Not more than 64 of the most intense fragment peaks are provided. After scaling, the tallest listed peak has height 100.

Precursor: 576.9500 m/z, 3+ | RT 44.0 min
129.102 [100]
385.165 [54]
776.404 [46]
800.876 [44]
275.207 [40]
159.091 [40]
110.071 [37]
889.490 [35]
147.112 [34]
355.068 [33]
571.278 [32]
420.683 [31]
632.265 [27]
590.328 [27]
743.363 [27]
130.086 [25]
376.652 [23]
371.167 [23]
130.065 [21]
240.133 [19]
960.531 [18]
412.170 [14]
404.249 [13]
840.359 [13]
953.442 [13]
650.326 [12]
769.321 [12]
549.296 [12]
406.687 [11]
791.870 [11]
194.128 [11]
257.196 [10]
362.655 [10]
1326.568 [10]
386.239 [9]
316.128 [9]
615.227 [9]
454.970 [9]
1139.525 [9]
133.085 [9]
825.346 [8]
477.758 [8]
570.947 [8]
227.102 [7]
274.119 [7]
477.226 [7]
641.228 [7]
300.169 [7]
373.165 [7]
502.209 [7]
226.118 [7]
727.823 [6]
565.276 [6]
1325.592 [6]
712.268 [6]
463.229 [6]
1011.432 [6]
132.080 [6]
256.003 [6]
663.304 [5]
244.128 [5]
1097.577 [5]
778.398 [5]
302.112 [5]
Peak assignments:
  110.07 imm(H)
  129.10 y_1-H2O
  130.09 y_1-NH3
  147.11 y_1
  159.09 imm(W)
  226.12 b_2-H2O
  227.10 b_2-NH3
  244.13 b_2
  257.20 y_2-H2O
  274.12 WS internal
  275.21 y_2
  300.17 LW internal
  302.11 DW internal
  316.13 WE internal
  373.17 WW internal
  376.65 b_6-NH3 2+
  385.17 b_6 2+
  386.24 y_3-H2O
  404.25 y_3
  412.17 b_7-NH3 2+
  420.68 b_7 2+
  477.23 b_8 2+
  502.21 WWE internal
  549.30 y_8 2+
  570.95 precursor-H2O 3+
  571.28 precursor-NH3 3+
  590.33 y_4
  632.27 b_5
  650.33 y_10 2+
  663.30 b_10 2+
  727.82 b_11 2+
  743.36 y_11 2+
  769.32 b_6
  776.40 y_5
  791.87 b_12 2+
  800.88 y_12 2+
  840.36 b_7
  889.49 y_6
  953.44 b_8
  960.53 y_7
  1097.58 y_8
  1139.53 b_9
  1325.59 b_10
Best match: KDWSDHALWWEKK, very likely
Molecular formula: C82H113N21O21
Precursor mass error: -8.0 ppm
Share of listed intensity explained: 79%
Backbone bonds with an ion: 11 of 12
Order not fixed by the main ion series: S4-D5

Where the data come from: Source species: Homo sapiens. The proteins underwent trypsin digestion. Fragmentation by HCD.